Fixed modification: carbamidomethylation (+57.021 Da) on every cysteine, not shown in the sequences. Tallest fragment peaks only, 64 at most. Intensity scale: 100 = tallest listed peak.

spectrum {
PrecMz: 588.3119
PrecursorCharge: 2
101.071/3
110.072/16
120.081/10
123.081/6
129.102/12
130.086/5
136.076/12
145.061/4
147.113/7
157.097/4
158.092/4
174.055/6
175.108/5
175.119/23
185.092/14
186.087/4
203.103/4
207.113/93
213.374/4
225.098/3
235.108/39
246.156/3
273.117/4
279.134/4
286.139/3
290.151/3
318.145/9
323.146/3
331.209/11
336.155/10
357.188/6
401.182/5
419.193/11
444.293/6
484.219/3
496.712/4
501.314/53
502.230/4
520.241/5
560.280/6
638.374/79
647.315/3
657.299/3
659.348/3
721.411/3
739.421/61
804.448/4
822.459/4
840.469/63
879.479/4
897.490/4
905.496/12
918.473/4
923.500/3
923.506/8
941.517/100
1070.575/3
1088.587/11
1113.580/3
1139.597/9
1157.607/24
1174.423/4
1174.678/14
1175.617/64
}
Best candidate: SFTTTHGLGVR - 99%
Modified residues: none | Monoisotopic mass: 1174.6095 Da | Precursor mass error: -0.2 ppm | Matched intensity: 79% | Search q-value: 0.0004 | From protein: 4-hydroxyphenylpyruvate dioxygenase (LOC104220829, A0A1U7VUP9) | Residues: 128-138 | Observed mass: 1174.609 Da | Residues whose order the peaks leave open: G9-V10
Assigned peaks: 110.072 is H immonium, 120.081 is F immonium, 129.102 is int GV-CO, 157.097 is int GV, 158.092 is y1-NH3, 175.108 is int TT-CO, 175.119 is y1, 185.092 is int TT-H2O, 203.103 is int TT, 207.113 is a2, 235.108 is b2, 318.145 is b3-H2O, 331.209 is y3, 336.155 is b3, 419.193 is b4-H2O, 444.293 is y4, 501.314 is y5, 520.241 is b5-H2O, 638.374 is y6, 657.299 is b6-H2O, 721.411 is y7-H2O, 739.421 is y7, 822.459 is y8-H2O, 840.469 is y8, 923.506 is y9-H2O, 941.517 is y9, 1070.575 is y10-H2O, 1088.587 is y10, 1175.617 is p

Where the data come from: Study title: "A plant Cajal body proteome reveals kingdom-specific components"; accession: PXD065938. Organism: Nicotiana benthamiana. Enzyme used for proteolysis: trypsin. The peak lists were processed by MaxQuant, which moves fragments of known charge to their 1+ m/z.